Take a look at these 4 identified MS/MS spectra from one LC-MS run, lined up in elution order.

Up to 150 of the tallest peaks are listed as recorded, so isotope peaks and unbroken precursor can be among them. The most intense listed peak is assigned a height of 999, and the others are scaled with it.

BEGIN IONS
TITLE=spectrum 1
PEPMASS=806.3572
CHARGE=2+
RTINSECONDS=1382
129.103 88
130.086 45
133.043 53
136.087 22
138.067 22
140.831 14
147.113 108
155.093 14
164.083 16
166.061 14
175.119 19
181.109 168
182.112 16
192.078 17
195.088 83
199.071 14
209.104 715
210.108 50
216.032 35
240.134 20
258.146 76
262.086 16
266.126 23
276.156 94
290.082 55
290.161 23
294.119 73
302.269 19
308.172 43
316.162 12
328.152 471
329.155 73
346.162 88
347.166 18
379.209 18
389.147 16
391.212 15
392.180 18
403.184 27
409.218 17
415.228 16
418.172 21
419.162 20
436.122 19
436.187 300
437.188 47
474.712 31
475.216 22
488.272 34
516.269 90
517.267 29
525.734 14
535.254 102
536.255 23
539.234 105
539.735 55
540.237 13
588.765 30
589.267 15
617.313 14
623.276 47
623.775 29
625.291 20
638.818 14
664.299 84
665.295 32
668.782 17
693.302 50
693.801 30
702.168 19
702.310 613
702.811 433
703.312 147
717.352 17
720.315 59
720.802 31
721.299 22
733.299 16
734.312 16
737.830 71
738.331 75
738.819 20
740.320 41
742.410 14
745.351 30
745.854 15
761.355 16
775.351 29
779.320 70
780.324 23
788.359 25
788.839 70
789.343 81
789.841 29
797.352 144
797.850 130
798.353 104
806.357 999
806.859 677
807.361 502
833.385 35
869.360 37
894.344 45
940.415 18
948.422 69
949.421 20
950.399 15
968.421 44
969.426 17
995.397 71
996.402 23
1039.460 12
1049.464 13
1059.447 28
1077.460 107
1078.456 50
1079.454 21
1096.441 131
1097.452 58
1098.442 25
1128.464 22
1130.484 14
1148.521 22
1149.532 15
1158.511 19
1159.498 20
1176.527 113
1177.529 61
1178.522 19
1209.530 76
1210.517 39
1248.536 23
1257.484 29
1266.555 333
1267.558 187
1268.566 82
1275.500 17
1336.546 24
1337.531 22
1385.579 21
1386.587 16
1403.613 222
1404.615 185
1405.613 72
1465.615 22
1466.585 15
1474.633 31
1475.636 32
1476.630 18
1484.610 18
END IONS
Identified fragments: y1-H2O = 129.103 | y1-NH3 = 130.086 | imm(C(cam)) = 133.043 | y1 = 147.113 | a2 = 181.109 | a2 M+1 = 182.112 | internal HG = 195.088 | b2 = 209.104 | b2 M+1 = 210.108 | y2-H2O = 258.146 | internal C(cam)E-CO = 262.086 | internal AHG = 266.126 | y2 = 276.156 | internal C(cam)E = 290.082 | internal HGL = 308.172 | b3-H2O = 328.152 | b3-H2O M+1 = 329.155 | b3 = 346.162 | b3 M+1 = 347.166 | internal AHGL = 379.209 | internal EVC(cam) = 389.147 | b4 = 403.184 | internal HGLT = 409.218 | y3-H2O = 418.172 | y3-NH3 = 419.162 | y3 = 436.187 | y3 M+1 = 437.188 | b9++ = 474.712 | b9++ M+1 = 475.216 | a5 = 488.272 | b5 = 516.269 | y4 = 535.254 | y4 M+1 = 536.255 | b10++ = 539.234 | b10++ M+1 = 539.735 | b10++ M+2 = 540.237 | b11++ = 588.765 | b11++ M+1 = 589.267 | b6 = 617.313 | y5 = 664.299 | b12++ = 668.782 | y12-H2O++ = 693.302 | y12-H2O++ M+1 = 693.801 | y12++ = 702.310 | y12++ M+1 = 702.811 | y12++ M+2 = 703.312 | b13++ = 733.299 | y13++ = 737.830 | y13++ M+1 = 738.331 | y6 = 779.320 | y6 M+1 = 780.324 | prec-H2O++ = 797.352 | prec-H2O++ M+1 = 797.850 | prec-H2O++ M+2 = 798.353 | prec++ = 806.357 | prec++ M+1 = 806.859 | prec++ M+2 = 807.361 | b8 = 833.385 | y7 = 894.344 | b9 = 948.422 | b9 M+1 = 949.421 | y8 = 995.397 | y8 M+1 = 996.402 | a10 = 1049.464 | b10-H2O = 1059.447 | b10 = 1077.460 | b10 M+1 = 1078.456 | b10 M+2 = 1079.454 | y9 = 1096.441 | y9 M+1 = 1097.452 | b11-H2O = 1158.511 | b11 = 1176.527 | b11 M+1 = 1177.529 | y10 = 1209.530 | y11-H2O = 1248.536 | y11 = 1266.555 | y11 M+1 = 1267.558 | y11 M+2 = 1268.566 | b12 = 1336.546 | y12 = 1403.613 | y12 M+1 = 1404.615 | y12 M+2 = 1405.613 | b13 = 1465.615 | y13 = 1474.633 | y13 M+1 = 1475.636 | y13 M+2 = 1476.630
Likeliest peptide: HAHGLTTDDEVC(cam)EK
Assignment confidence: confident
Precursor mass error: +0.2 ppm

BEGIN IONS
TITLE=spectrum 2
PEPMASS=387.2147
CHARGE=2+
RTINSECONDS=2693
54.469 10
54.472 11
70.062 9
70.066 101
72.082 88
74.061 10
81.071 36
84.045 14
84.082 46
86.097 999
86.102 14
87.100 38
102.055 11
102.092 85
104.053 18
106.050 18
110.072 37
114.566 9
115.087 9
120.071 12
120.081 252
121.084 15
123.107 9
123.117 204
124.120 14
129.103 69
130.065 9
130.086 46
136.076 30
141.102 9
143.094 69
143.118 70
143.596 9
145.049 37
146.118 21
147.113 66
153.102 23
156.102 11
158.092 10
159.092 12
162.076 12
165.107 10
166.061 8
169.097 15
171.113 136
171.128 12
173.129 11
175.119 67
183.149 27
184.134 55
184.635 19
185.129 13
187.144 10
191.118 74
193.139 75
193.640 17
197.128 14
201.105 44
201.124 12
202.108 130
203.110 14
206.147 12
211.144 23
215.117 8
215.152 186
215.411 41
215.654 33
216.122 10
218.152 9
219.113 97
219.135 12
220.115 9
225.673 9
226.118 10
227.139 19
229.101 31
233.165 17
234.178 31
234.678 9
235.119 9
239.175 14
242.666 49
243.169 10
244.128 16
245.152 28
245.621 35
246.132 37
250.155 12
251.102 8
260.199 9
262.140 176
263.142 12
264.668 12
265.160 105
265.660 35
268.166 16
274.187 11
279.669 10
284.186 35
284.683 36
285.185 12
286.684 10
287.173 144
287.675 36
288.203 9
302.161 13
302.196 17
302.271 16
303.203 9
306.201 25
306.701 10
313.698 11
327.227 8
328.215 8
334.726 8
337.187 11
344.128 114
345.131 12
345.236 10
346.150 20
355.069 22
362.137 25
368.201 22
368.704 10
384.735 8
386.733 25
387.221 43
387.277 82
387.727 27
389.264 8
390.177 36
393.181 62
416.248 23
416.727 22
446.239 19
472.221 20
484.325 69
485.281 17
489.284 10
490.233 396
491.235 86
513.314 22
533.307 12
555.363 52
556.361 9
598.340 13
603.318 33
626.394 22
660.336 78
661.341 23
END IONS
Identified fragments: imm(P) = 70.066 | imm(K-NH3) = 84.082 | imm(L/I) = 86.097 | imm(L/I) M+1 = 87.100 | imm(M) = 104.053 | y1-H2O = 129.103 | y1-NH3 = 130.086 | a2 = 143.118 | y1 = 147.113 | b2-H2O = 153.102 | b2 = 171.113 | internal LP-CO = 183.149 | internal PM-CO = 201.105 | internal LP = 211.144 | internal PM = 229.101 | y2-H2O = 244.128 | y4++ = 245.621 | y2 = 262.140 | y2 M+1 = 263.142 | internal GLP = 268.166 | y5++ = 302.161 | internal PMD = 344.128 | internal PMD M+1 = 345.131 | y3 = 393.181 | y4-H2O = 472.221 | y4 = 490.233 | y4 M+1 = 491.235 | y5 = 603.318 | y6 = 660.336 | y6 M+1 = 661.341
Likeliest peptide: LGLPMDK
Assignment confidence: confident
Precursor mass error: -0.6 ppm

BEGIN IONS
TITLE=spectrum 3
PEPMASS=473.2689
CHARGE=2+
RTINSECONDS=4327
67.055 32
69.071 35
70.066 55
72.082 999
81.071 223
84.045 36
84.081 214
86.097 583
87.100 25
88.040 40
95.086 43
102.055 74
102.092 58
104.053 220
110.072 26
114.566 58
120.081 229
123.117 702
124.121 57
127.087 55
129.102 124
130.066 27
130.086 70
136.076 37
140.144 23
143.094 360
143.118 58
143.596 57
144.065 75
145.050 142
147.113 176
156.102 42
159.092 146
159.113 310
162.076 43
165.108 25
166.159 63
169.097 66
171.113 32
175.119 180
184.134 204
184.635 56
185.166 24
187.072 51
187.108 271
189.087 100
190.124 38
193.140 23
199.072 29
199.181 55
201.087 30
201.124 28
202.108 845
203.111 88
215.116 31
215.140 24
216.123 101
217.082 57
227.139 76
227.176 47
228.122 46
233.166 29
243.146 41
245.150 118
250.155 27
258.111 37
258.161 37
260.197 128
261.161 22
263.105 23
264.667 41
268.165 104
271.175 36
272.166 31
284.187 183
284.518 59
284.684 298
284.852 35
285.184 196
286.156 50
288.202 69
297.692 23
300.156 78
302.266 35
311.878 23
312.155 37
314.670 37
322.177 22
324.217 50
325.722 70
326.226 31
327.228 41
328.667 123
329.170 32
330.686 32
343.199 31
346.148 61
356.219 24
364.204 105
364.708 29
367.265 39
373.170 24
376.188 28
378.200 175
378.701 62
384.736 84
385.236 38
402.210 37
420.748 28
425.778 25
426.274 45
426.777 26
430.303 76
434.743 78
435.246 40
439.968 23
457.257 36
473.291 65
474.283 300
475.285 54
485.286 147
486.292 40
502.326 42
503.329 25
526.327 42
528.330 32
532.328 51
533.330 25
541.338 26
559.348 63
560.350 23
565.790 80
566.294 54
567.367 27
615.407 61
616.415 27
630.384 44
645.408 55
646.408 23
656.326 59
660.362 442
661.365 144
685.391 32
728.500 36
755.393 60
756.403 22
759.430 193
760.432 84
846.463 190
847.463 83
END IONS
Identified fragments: imm(V) = 72.082 | imm(L/I) = 86.097 | imm(L/I) M+1 = 87.100 | imm(W) = 159.092 | a2 = 159.113 | b2-H2O = 169.097 | y1 = 175.119 | b2 = 187.108 | b3-H2O = 268.165 | y2-NH3 = 271.175 | y2 = 288.202 | y4++ = 330.686 | y3-NH3 = 457.257 | y4 = 660.362 | y4 M+1 = 661.365 | y5 = 759.430 | y5 M+1 = 760.432 | y6 = 846.463 | y6 M+1 = 847.463
Likeliest peptide: VSVWWLR
Assignment confidence: fairly confident
Precursor mass error: +0.0 ppm
Apparently also in the isolation window: GGPHVHAVIFDMAEGLIK, charge 4, m/z 473.50; its peaks: y1 = 147.113 | y2 = 260.197 | y4 = 430.303 | y5 = 559.348 | y6 = 630.384 | b7 = 656.326 | b8 = 755.393

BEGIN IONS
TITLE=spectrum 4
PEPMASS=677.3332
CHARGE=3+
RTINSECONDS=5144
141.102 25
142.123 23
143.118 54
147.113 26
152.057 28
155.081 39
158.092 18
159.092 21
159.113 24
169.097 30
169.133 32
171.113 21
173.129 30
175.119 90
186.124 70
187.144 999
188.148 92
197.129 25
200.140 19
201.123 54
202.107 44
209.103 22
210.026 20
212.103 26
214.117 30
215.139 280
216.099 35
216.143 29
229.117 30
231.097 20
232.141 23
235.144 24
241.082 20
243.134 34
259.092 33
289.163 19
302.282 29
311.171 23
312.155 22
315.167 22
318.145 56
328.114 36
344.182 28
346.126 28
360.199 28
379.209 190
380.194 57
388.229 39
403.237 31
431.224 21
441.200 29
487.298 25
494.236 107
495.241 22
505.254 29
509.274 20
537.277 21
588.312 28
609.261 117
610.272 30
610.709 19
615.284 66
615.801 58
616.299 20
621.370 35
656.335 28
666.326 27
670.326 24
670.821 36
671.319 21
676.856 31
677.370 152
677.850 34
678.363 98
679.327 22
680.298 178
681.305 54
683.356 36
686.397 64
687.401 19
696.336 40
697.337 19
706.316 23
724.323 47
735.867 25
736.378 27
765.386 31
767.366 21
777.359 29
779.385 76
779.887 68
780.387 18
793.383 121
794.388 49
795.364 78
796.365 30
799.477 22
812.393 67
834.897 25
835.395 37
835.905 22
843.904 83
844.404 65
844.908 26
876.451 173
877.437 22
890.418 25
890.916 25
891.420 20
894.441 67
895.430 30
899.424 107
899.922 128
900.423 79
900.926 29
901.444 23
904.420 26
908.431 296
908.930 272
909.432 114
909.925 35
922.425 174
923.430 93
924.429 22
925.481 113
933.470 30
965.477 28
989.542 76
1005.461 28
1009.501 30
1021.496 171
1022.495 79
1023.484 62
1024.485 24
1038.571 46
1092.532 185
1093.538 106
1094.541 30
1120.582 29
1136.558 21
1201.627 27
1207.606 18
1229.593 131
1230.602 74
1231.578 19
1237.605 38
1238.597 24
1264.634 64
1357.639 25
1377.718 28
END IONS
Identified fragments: internal AV-CO = 143.118 | y1-NH3 = 158.092 | internal AV = 171.113 | internal SL-CO = 173.129 | y1 = 175.119 | a2 = 187.144 | a2 M+1 = 188.148 | b2-H2O = 197.129 | internal SL = 201.123 | internal HA = 209.103 | b2 = 215.139 | b2 M+1 = 216.143 | internal VE = 229.117 | internal EE-CO = 231.097 | y2 = 232.141 | internal EE-H2O = 241.082 | internal LE = 243.134 | internal EE = 259.092 | internal EES-H2O = 328.114 | b3 = 344.182 | internal EES = 346.126 | y3 = 379.209 | y4 = 494.236 | y4 M+1 = 495.241 | b9++ = 505.254 | y5 = 609.261 | y12-H2O++ = 670.326 | y12-NH3++ = 670.821 | y12-NH3++ M+1 = 671.319 | y12++ = 679.327 | y6 = 680.298 | y6 M+1 = 681.305 | y13++ = 735.867 | y14++ = 779.385 | y14++ M+1 = 779.887 | y14++ M+2 = 780.387 | y7 = 793.383 | y7 M+1 = 794.388 | y15-H2O++ = 834.897 | y15-NH3++ = 835.395 | y15++ = 843.904 | y15++ M+1 = 844.404 | y15++ M+2 = 844.908 | y16-H2O++ = 899.424 | y16-H2O++ M+1 = 899.922 | y16-H2O++ M+2 = 900.423 | y16-H2O++ M+3 = 900.926 | y8-H2O = 904.420 | y16++ = 908.431 | y16++ M+1 = 908.930 | y16++ M+2 = 909.432 | y8 = 922.425 | y8 M+1 = 923.430 | y8 M+2 = 924.429 | b9 = 1009.501 | y9 = 1021.496 | y9 M+1 = 1022.495 | y10 = 1092.532 | y10 M+1 = 1093.538 | y10 M+2 = 1094.541 | y11 = 1229.593 | y11 M+1 = 1230.602 | b11 = 1237.605 | y12 = 1357.639
Likeliest peptide: TLEESLQHAVELADDFGR
Assignment confidence: confident
Precursor mass error: +1.2 ppm

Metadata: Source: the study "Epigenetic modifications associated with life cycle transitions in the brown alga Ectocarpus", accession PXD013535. The material is from Ectocarpus siliculosus. Experimental condition: strain: Ec32; material: histones from isolated nuclei; extract: acid-extracted histones, SDS-PAGE gel band, protease digest. The digest was prepared with trypsin. The mass spectrometer used was Q Exactive HF-X, with HCD as the fragmentation method.